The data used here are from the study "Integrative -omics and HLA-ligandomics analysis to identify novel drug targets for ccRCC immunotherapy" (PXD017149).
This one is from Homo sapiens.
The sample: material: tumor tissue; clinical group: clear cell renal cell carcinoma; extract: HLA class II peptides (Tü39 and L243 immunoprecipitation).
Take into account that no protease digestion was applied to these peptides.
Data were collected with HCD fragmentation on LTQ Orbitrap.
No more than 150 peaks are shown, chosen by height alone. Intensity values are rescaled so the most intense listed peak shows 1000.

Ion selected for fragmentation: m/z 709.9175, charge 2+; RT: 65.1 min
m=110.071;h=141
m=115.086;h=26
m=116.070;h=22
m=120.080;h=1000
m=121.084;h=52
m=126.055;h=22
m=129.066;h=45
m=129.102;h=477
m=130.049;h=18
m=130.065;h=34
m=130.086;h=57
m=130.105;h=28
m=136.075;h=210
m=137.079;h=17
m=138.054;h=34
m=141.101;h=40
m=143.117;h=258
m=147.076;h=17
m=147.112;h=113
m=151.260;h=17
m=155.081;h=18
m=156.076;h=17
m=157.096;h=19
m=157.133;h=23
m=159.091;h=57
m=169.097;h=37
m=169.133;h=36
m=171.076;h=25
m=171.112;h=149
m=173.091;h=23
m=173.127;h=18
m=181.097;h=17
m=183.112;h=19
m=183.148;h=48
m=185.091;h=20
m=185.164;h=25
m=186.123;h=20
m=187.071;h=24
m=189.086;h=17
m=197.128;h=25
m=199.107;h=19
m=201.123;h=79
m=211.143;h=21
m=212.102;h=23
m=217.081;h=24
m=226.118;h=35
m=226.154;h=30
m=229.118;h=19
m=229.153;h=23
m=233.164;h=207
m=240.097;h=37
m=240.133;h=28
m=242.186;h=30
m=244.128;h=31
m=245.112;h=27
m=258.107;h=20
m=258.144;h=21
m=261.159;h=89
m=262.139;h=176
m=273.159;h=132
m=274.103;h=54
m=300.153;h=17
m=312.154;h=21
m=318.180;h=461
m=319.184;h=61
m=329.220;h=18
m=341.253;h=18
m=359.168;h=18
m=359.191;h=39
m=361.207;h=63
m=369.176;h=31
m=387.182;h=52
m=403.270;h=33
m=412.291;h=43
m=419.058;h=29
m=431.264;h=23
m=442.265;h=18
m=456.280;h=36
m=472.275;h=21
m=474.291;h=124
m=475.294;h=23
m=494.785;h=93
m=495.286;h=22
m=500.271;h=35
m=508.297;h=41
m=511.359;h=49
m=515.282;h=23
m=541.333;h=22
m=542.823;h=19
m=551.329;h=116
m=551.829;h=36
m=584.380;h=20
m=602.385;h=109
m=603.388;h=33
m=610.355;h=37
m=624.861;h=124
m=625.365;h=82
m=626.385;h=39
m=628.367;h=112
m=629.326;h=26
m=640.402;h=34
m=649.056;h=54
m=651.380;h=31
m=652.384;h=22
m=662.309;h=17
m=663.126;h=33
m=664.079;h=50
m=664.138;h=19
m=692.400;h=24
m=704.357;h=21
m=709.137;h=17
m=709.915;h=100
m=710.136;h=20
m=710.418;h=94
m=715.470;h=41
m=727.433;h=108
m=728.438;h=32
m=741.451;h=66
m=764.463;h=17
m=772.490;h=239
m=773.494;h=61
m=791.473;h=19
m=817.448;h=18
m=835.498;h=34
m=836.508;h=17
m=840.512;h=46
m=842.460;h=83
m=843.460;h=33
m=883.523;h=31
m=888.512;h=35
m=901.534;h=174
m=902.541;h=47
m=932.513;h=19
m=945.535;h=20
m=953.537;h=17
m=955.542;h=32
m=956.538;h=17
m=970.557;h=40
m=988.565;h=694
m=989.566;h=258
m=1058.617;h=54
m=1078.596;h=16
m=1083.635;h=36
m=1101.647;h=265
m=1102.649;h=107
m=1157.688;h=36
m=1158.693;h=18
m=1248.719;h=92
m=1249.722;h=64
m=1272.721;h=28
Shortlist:
1. GLFLSEGLKLVDK (prob. 99%)
Elemental formula: C66H111N15O19; Intensity explained: 70%; Bond coverage: 11 of 12; Species: Homo sapiens; Observed mass: 1417.820 Da; Residues whose order the peaks leave open: G1-L2
Annotation:
y1 +K 147.11
y2 +D 262.14
y3 +V 361.21
y4 +L 474.29
y5 +K 602.39
y6 +L 715.47
y7 +G 772.49
y8 +E 901.53
y9 +S 988.57
y9++ 494.79
y10 +L 1101.65
y10++ 551.33
y11 +F 1248.72
y11++ 624.86
b2 +GL 171.11
b3 +F 318.18
b4 +L 431.26
b7 +SEG 704.36
b8 +L 817.45
b9 +K 945.54
b10 +L 1058.62
b11 +V 1157.69
b12 +D 1272.72
y1-H2O 129.10
y1-NH3 130.09
y2-H2O 244.13
y2-NH3 245.11
y4-H2O 456.28
y5-H2O 584.38
y8-H2O 883.52
y8-H2O++ 442.27
y9-H2O 970.56
y10-H2O 1083.64
b6-H2O 629.33
a2 143.12
a4 403.27
p++ 709.92
int(LS-CO) 173.13
int(LS-H2O) 183.11
int(EG) 187.07
int(SE-CO) 189.09
int(LS) 201.12
int(SE) 217.08
int(LF-CO) 233.16
int(LK) 242.19
int(LF) 261.16
int(SEG) 274.10
int(EGL) 300.15
int(KLV) 341.25
int(GLKL) 412.29
immonium F 120.08
immonium F isotope 121.08
b3 isotope 319.18
y4 isotope 475.29
y9++ isotope 495.29
y10++ isotope 551.83
y5 isotope 603.39
y11++ isotope 625.37
p++ isotope 710.42
y7 isotope 773.49
y8 isotope 902.54
y9 isotope 989.57
y10 isotope 1102.65
b11 isotope 1158.69
y11 isotope 1249.72